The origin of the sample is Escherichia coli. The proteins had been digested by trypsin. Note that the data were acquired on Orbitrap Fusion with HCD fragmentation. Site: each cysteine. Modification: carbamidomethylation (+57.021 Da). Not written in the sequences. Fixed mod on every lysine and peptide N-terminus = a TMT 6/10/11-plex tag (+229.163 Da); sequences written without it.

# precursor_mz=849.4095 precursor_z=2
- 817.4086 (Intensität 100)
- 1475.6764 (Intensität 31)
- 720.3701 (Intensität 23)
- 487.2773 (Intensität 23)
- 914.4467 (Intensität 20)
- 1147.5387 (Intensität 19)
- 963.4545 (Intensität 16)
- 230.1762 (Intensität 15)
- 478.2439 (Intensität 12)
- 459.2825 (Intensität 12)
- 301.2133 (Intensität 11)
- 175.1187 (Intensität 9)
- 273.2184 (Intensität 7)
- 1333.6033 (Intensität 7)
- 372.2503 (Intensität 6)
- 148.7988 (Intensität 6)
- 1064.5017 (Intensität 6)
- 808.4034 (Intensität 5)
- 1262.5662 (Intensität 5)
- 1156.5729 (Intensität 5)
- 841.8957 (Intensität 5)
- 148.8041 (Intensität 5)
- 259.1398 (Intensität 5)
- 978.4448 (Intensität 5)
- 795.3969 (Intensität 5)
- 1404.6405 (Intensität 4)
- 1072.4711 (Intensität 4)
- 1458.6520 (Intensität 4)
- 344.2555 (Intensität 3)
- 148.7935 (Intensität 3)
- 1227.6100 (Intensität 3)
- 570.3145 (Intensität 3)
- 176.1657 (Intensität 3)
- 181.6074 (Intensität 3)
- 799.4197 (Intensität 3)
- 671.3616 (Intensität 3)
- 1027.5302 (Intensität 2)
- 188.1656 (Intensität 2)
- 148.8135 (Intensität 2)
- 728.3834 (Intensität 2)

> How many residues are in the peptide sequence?
Its length is 14 residues.

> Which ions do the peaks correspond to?
175.1187 [y1 +R], 478.2439 [y4 +AMT], 720.3701 [y6 +IE], 963.4545 [y9 +GAD], 1064.5017 [y10 +T], 978.4448 [b8], 259.1398 [y2-NH3], 1147.5387 [y11-CH4SO], 1262.5662 [y12-CH4SO], 1333.6033 [y13-CH4SO], 799.4197 [b7-CH4SO], 914.4467 [b8-CH4SO], 1027.5302 [b9-CH4SO], 1156.5729 [b10-CH4SO], 1227.6100 [b11-CH4SO], 1404.6405 [b12-H2O], 817.4086 [p-CH4SO^2+]

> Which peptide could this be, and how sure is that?
  AADM[+15.9949]TGADIEAMTR - firm

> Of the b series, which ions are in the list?
b8.

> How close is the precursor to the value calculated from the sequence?
The calculated m/z comes out at 849.4054, for an error of +4.8 ppm.

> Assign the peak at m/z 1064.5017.
It is y10 at m/z 1064.5017: the last 10 residues (TGADIEAMTR), charge 1+.

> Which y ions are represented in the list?
y1, y4, y6, y9 and y10.